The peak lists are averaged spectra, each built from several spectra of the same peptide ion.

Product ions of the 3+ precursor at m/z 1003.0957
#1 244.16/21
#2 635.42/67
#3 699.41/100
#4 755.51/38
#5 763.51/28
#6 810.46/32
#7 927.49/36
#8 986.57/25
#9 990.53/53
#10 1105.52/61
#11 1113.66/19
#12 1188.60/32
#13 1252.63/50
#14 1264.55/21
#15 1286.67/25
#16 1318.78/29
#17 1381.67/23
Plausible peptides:
1) KNPWLDPFDDGPDEEFDYQGM(ox)FSGGK | good, 90%
Mods: oxidation on M21; Monoisotopic mass: 3006.2654 Da; Share of listed intensity explained: 54%; Bond coverage: 6 of 25
Labelled peaks:
244.16 → y3-NH3
699.41 → y7
810.46 → y8-NH3
990.53 → y9
1105.52 → y10
1113.66 → b9
1252.63 → y11
1381.67 → y12

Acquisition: Sample organism: Zea mays. Fragmentation was done with HCD. MS2 resolution: low (0.5 m/z tolerance).